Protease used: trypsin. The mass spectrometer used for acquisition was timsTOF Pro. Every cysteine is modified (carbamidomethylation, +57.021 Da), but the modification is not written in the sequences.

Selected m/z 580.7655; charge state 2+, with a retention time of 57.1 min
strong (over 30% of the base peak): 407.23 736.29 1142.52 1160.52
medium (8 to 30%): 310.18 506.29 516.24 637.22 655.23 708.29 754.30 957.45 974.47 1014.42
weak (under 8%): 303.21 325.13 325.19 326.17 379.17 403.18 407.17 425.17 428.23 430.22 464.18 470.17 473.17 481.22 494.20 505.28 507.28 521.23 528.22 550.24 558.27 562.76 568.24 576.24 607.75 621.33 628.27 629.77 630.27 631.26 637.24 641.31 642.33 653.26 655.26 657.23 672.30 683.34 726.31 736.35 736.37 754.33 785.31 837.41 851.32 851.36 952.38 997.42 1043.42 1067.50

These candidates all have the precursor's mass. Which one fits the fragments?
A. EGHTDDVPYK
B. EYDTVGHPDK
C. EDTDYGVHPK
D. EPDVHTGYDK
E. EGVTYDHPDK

Choice A (EGHTDDVPYK).

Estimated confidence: 0.99
Peak labels: 310.18 [y2] | 407.17 [b4-H2O] | 407.23 [y3] | 425.17 [b4] | 506.29 [y4] | 516.24 [y9 2+] | 621.33 [y5] | 637.22 [b6-H2O] | 655.23 [b6] | 726.31 [a7] | 736.29 [b7-H2O] | 736.35 [y6] | 754.30 [b7] | 837.41 [y7] | 851.36 [b8] | 974.47 [y8] | 1014.42 [b9] | 1160.52 [precursor]